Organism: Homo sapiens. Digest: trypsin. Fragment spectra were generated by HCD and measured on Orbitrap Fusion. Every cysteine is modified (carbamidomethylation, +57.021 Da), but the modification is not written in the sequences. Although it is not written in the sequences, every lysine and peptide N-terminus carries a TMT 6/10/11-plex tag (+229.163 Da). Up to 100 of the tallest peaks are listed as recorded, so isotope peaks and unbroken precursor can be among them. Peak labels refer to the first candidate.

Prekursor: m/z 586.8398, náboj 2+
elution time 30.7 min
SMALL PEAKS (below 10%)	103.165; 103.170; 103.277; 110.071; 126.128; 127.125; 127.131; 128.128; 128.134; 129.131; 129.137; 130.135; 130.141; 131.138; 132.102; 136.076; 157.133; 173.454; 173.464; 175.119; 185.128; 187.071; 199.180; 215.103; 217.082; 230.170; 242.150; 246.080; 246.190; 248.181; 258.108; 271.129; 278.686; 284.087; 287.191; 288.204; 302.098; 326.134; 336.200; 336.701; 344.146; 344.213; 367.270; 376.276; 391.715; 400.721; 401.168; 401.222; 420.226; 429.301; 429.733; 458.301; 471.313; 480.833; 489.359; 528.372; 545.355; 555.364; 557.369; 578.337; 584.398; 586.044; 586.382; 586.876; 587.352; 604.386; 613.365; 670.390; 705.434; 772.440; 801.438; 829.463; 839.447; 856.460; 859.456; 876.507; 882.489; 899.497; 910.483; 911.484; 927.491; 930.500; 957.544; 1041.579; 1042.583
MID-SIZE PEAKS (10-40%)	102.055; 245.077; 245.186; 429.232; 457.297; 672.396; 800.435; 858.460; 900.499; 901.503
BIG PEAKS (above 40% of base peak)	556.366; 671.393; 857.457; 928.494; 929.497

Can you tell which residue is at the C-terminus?
Leucine or isoleucine (L/I).

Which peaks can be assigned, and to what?
132.102  y1
245.186  y2
829.463  y8
287.191  b1
344.213  b2
457.297  b3
556.366  b4
671.393  b5
800.435  b6
857.457  b7
928.494  b8
1041.579  b9
839.447  b7-18
910.483  b8-18
429.301  a3
528.372  a4
772.440  a6
900.499  a8
157.133  AL-28 internal
185.128  AL internal
187.071  EG internal
215.103  VD internal
217.082  DE-28 internal
242.150  GAL internal
245.077  DE internal
258.108  EGA internal
284.087  DEG-18 internal
302.098  DEG internal
326.134  VDE-18 internal
344.146  VDE internal
401.168  VDEG internal
102.055  imm E
230.170  intact tag
126.128  tag reporter
127.125  tag reporter
127.131  tag reporter
128.128  tag reporter
128.134  tag reporter
129.131  tag reporter
129.137  tag reporter
130.135  tag reporter
130.141  tag reporter
131.138  tag reporter
246.080  DE internal M+1
246.190  y2 M+1
458.301  b3 M+1
557.369  b4 M+1
672.396  b5 M+1
801.438  b6 M+1
858.460  b7 M+1
859.456  b7 M+2
901.503  a8 M+1
911.484  b8-18 M+1
929.497  b8 M+1
930.500  b8 M+2
1042.583  b9 M+1

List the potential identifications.
GGIVDEGALL (confidence 0.99)

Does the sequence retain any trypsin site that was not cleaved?
No.

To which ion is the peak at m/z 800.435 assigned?
The identity of the m/z 800.435 peak is b6: the first 6 residues (GGIVDE), charge 1+.

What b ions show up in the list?
b1, b2, b3, b4, b5, b6, b7, b8 and b9.